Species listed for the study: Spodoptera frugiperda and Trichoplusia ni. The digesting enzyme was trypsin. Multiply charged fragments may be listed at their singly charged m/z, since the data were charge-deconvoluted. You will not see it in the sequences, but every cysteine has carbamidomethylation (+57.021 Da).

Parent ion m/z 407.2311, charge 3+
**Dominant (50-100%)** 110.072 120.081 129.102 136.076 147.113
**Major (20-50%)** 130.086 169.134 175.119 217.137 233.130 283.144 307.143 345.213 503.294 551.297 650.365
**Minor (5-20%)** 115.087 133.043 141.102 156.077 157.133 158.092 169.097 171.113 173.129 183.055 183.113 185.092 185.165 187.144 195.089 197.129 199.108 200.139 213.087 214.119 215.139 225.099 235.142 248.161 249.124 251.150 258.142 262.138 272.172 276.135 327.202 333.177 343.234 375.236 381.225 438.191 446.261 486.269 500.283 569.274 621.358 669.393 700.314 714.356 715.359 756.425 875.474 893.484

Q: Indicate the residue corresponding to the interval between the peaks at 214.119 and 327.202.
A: Taking the difference yields 113.083, in agreement with leucine or isoleucine (L/I), residue mass 113.084.

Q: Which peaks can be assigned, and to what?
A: y_1 at 147.113, y_2 at 248.161, y_3 at 345.213, y_6 at 669.393, y_7 at 756.425, y_8 at 893.484, b_2 at 214.119, b_3 at 327.202, b_5 at 551.297, b_8 at 875.474, y_1-H2O at 129.102, y_1-NH3 at 130.086, Imm-H at 110.072

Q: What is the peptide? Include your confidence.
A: VNLHSPNLPTK
P(correct): 99%

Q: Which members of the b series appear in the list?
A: b2, b3, b5 and b8.

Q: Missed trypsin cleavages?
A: Zero missed sites.

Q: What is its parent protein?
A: Pyruvate dehydrogenase phosphatase regulatory subunit, mitochondrial (LOC118266408, A0A9R0F5K9, Spodoptera frugiperda), residues 864 to 874 (other genes whose proteins hold it: 1).